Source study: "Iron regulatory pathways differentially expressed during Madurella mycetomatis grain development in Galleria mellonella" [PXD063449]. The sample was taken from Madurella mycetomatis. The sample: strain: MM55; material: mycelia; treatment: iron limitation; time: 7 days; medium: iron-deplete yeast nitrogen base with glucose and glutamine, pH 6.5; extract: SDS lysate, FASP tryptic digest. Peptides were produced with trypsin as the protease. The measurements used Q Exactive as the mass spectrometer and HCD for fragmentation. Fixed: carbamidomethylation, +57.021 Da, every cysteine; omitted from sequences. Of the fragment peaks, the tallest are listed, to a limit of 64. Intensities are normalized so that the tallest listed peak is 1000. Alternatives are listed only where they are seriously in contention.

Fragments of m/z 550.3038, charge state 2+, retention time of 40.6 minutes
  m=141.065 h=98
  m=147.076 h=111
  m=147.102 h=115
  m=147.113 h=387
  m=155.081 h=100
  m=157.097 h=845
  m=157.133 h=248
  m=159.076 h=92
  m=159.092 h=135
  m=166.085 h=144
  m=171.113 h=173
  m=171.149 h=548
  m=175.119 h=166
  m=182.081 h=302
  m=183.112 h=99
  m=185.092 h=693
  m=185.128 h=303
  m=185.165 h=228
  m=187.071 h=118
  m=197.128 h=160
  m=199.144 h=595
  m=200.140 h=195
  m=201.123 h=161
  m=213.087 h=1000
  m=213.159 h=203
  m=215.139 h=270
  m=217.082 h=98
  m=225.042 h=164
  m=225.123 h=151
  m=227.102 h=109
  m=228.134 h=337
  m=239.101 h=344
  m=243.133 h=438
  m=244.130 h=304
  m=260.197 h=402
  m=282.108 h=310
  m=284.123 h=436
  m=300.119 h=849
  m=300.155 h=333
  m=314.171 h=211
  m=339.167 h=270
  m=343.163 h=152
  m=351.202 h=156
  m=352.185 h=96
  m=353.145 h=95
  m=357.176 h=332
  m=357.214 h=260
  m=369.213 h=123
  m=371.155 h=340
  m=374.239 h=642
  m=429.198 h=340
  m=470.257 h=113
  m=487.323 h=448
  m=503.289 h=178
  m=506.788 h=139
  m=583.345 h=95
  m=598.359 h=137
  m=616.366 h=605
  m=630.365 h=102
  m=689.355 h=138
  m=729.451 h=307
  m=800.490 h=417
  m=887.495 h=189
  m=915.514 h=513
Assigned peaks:
147.113	y1 +K
260.197	y2 +L
374.239	y3 +N
487.323	y4 +I
616.366	y5 +E
729.451	y6 +I
800.490	y7 +A
915.514	y8 +D
506.788	y9++ +P
185.092	b2 +SP
300.119	b3 +D
371.155	b4 +A
357.214	y3-NH3
598.359	y5-H2O
282.108	b3-H2O
353.145	b4-H2O
157.097	a2
343.163	a4
157.133	int AI-CO
159.076	int DA-CO
185.128	int AI
187.071	int DA
200.140	int IN-CO
213.087	int PD
215.139	int IE-CO
225.123	int IE-H2O
228.134	int IN
243.133	int IE
284.123	int PDA
300.155	int DAI
314.171	int AIE
339.167	int EIN-H2O
357.176	int EIN
429.198	int DAIE
470.257	int IEIN
Top hit: SPDAIEINLK
Conf.: near certain, 99%
Chemical formula: C48H82N12O17; Theoretical neutral mass: 1098.5921 Da; Intensity explained: 70%; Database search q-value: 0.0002; Protein: Probable aspartate--tRNA ligase, cytoplasmic (MMYC01_206512, A0A175VYV2); Position in protein: 87-96; Species: Madurella mycetomatis; Cleavage: one end was not made by the enzyme; Order not shown by the fragments: none